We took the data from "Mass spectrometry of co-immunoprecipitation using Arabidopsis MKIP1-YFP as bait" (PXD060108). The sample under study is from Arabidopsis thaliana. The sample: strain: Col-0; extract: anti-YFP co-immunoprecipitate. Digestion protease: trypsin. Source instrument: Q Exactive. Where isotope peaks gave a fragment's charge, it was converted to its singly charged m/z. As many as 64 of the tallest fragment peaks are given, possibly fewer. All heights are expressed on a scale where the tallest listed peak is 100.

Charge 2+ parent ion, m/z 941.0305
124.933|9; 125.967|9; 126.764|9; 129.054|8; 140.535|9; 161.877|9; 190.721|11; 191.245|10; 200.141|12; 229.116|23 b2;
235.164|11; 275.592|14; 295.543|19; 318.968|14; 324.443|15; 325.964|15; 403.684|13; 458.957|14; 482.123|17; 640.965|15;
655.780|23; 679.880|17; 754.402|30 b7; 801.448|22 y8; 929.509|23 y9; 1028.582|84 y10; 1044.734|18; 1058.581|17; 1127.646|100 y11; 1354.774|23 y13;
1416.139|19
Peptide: DLLGQNLVVQALSNAVAR (prob. 90%)
PTMs: none; Precursor neutral mass: 1880.046 Da; Order not shown by the fragments: D1-L2, L3-Q5, N6-L7, A11-R18